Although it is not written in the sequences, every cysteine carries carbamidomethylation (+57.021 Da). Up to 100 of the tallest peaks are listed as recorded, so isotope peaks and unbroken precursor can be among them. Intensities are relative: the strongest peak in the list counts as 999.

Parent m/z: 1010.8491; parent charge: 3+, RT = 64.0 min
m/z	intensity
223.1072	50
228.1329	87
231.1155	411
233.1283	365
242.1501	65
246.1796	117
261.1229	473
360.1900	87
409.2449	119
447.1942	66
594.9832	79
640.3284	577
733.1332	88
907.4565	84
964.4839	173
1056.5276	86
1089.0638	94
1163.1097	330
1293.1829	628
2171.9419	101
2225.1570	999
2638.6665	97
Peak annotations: 246.1796 y_2 +VK, 409.2449 y_3 +Y, 640.3284 y_6 +SGS, 2225.1570 y_20, 231.1155 b_2 +VM, 447.1942 b_4 +TD, 233.1283 internal PY-28, 261.1229 internal PY, 360.1900 internal PYV
ID: VMTDPYVGKLTFFRVYSGTLDSGSYVK
How sure: 60%
Other candidates: something else (confidence 40%)

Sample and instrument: Conditions of this sample: organism: Bacillus sp. Proteolysis was carried out with trypsin.